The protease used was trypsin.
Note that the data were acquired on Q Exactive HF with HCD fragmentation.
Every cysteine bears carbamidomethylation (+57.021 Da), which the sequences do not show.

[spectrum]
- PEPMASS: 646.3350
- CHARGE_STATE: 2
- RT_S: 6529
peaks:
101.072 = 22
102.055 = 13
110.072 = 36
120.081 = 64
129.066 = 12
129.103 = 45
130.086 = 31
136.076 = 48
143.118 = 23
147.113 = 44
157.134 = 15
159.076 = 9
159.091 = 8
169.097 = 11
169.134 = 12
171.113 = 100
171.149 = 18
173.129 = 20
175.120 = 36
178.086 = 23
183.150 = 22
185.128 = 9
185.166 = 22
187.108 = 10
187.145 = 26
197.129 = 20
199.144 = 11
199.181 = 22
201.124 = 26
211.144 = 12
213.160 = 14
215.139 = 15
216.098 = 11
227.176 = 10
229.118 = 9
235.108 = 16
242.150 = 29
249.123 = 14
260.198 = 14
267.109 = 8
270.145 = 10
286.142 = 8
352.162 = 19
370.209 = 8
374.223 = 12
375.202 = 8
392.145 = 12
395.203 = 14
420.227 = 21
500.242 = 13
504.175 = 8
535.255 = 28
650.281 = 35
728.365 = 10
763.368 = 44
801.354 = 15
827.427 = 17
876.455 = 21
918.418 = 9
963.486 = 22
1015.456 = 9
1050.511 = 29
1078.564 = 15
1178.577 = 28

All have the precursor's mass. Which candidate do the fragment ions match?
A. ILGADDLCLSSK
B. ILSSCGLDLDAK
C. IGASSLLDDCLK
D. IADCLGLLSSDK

Answer: C
How many b and y ions does each candidate match? 3 for A, 3 for B, 12 for C and 3 for D.

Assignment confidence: 0.99
Ions assigned:
b2+ 171.113
y1-H2O+ 129.103
y6+ 763.368
y1+ 147.113
y5+ 650.281
y1-NH3+ 130.086
b3+ 242.150
y9+ 1050.511
y11+ 1178.577
y4+ 535.255
a2+ 143.118
y8+ 963.486
y3+ 420.227
y7+ 876.455
y2+ 260.198
int GAS 216.098
int LDDC 504.175